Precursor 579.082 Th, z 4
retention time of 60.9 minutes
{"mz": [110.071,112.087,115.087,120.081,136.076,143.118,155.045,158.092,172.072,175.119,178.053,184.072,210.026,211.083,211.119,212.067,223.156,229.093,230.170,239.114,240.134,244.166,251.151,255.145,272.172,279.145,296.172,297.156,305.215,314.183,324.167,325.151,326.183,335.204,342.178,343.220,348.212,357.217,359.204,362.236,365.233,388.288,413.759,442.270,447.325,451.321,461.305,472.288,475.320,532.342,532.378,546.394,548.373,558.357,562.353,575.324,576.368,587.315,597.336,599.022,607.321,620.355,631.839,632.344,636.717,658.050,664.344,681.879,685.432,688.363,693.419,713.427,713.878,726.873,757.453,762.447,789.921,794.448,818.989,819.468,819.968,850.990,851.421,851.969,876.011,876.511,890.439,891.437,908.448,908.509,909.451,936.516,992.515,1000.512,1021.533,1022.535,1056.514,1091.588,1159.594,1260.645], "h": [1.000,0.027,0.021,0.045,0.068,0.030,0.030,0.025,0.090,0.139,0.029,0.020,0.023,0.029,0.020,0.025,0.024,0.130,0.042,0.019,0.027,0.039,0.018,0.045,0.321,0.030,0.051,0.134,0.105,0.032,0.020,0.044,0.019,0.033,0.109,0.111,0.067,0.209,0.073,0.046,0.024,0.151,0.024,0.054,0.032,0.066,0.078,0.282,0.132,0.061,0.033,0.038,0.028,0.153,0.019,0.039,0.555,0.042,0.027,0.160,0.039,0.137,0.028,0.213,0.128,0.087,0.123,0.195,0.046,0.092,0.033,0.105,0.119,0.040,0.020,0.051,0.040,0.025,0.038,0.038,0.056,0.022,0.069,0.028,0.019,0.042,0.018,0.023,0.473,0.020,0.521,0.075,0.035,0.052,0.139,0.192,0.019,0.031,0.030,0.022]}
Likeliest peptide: GNGLIK(tmtpro)VNGRPLEM(ox)IEPR, near certain
Share of listed intensity explained: 26% | Bonds covered: 10 of 17 | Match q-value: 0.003 | Taxon: Mus musculus
Fragment ions: Imm-R-NH3 at 112.087, b2-NH3 at 155.045, y1-NH3 at 158.092, b2 at 172.072, y1 at 175.119, b3-H2O at 211.083, b3-NH3 at 212.067, b3 at 229.093, y2-NH3 at 255.145, y2 at 272.172, intact tag at 305.215, a4 at 314.183, b4-H2O at 324.167, b4-NH3 at 325.151, b4 at 342.178, y10-CH4SO++ at 575.324, y5-CH4SO at 597.336, y10++ at 607.321, y13+++ at 620.355, y11-CH4SO++ at 632.344, y14+++ at 658.050, y11++ at 664.344, y12-CH4SO++ at 681.879, y12++ at 713.878, y8-CH4SO at 936.516, y8 at 1000.512

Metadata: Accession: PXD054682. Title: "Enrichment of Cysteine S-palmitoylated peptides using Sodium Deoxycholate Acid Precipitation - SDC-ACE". The study covers Acyrthosiphon pisum and Mus musculus. Carbonate membrane enrichment, NEM blocking of free cysteines, Lys-C/trypsin digestion, TMTpro labelling, SDC acid precipitation, DTT de-palmitoylation and iodoacetamide alkylation, high-pH RP fractionation into 20 fractions; nanoLC C18, Orbitrap Exploris 480, HCD. The sample: material: tissue membrane protein fraction (pooled TMT mix of six tissues); tmt channels: kidney, heart, brain, liver, brown adipose tissue, white adipose tissue (2 replicates each), tissue mixture; extract: SDC-ACE enriched de-palmitoylated peptides; method: TMTpro labelling, high pH RP fractionation, Orbitrap Exploris 480, HCD; fraction: high pH fraction 04. Proteolysis: trypsin. Fragmentation mode: HCD.